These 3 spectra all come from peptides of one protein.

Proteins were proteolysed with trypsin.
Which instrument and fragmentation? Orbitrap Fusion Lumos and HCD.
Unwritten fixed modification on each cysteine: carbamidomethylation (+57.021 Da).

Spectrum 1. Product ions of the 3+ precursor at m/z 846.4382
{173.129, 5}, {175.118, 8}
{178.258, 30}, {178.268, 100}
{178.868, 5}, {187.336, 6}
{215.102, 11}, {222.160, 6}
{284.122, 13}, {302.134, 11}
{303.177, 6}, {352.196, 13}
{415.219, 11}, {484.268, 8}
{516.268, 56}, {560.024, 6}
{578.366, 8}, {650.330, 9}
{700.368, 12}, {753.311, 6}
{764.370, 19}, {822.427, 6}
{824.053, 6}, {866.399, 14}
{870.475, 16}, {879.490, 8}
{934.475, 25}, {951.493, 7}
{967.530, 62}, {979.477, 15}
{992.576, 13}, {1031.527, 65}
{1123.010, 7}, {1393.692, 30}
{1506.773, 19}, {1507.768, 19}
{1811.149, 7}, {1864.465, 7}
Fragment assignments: 175.118 [y_1]; 303.177 [y_2]; 650.330 [y_5]; 764.370 [y_6]; 934.475 [y_8]; 1031.527 [y_9]; 516.268 [y_9++]; 215.102 [b_2]; 302.134 [b_3]; 415.219 [b_4]; 879.490 [b_8]; 992.576 [b_9]; 1393.692 [b_13]; 1506.773 [b_14]; 700.368 [y_6-CH4SO]; 870.475 [y_8-CH4SO]; 967.530 [y_9-CH4SO]; 484.268 [y_9-CH4SO++]; 284.122 [b_3-H2O]; 352.196 [LTH internal]; 1507.768 [b_14 M+1]
Best candidate: VDSILLTHIGDDNLPGINSM(+15.99)LQR (confident, 99%)

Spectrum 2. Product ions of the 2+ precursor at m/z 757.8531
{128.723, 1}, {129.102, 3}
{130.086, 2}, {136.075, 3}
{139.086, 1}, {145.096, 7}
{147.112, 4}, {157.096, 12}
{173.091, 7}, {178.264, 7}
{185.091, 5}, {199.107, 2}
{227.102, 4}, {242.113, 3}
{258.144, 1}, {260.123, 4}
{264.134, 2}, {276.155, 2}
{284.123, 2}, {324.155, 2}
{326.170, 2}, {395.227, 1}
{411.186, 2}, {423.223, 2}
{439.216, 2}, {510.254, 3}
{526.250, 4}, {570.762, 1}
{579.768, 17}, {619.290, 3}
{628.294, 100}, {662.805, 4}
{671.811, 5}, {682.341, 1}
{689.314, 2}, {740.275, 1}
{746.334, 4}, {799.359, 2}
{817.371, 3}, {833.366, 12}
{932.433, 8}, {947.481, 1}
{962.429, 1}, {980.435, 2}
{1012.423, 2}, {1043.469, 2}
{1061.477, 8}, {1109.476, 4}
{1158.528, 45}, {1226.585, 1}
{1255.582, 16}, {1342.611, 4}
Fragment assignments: 147.112 [y_1]; 276.155 [y_2]; 439.216 [y_3]; 526.250 [y_4]; 689.314 [y_5]; 746.334 [y_6]; 833.366 [y_7]; 932.433 [y_8]; 1061.477 [y_9]; 1158.528 [y_10]; 579.768 [y_10++]; 1255.582 [y_11]; 628.294 [y_11++]; 1342.611 [y_12]; 671.811 [y_12++]; 173.091 [b_2]; 260.123 [b_3]; 682.341 [b_7]; 129.102 [y_1-H2O]; 130.086 [y_1-NH3]; 258.144 [y_2-H2O]; 1043.469 [y_9-H2O]; 570.762 [y_10-H2O++]; 619.290 [y_11-H2O++]; 662.805 [y_12-H2O++]; 242.113 [b_3-H2O]; 145.096 [a_2]; 157.096 [SP-CO internal]; 185.091 [SP internal]; 199.107 [PE-CO internal]; 227.102 [PE internal]; 324.155 [PPE internal]; 326.170 [PEV internal]; 411.186 [SPPE internal]; 423.223 [PPEV internal]; 510.254 [PPEVS internal]; 136.075 [Imm-Y]
Best candidate: TASPPEVSGYSYEK (confident, 99%)

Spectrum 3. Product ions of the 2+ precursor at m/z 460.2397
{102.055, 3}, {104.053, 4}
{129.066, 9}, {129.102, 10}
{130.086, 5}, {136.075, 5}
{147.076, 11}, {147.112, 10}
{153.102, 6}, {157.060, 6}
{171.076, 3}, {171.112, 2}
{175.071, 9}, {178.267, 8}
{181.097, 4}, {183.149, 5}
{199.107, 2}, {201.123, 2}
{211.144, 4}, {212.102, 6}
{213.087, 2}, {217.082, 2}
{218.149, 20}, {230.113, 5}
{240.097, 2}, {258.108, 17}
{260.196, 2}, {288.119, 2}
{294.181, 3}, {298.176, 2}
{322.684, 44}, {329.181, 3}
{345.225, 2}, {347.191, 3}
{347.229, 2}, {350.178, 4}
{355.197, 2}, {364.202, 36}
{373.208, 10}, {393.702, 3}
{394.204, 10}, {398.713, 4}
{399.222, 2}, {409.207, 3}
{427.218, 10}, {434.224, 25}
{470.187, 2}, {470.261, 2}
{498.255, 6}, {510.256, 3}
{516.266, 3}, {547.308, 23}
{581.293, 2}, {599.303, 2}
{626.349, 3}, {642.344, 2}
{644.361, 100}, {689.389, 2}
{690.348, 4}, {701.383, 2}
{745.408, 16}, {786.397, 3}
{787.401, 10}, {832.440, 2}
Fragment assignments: 147.112 [y_1]; 218.149 [y_2]; 347.191 [y_3]; 434.224 [y_4]; 547.308 [y_5]; 644.361 [y_6]; 322.684 [y_6++]; 745.408 [y_7]; 373.208 [y_7++]; 832.440 [y_8]; 175.071 [b_2]; 129.102 [y_1-H2O]; 130.086 [y_1-NH3]; 201.123 [y_2-NH3]; 329.181 [y_3-H2O]; 626.349 [y_6-H2O]; 364.202 [y_7-H2O++]; 157.060 [b_2-H2O]; 258.108 [b_3-H2O]; 147.076 [a_2]; 171.112 [TP-CO internal]; 181.097 [TP-H2O internal]; 183.149 [PL-CO internal]; 199.107 [TP internal]; 211.144 [PL internal]; 217.082 [SE internal]; 288.119 [SEA internal]; 298.176 [PLS internal]; 399.222 [STPL internal]; 427.218 [PLSE internal]; 498.255 [PLSEA internal]; 102.055 [Imm-E]
Best candidate: SSTPLSEAK (confident, 99%)

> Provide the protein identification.
Microtubule associated protein 1B (MAP1B, A0A096NBM8, Papio anubis).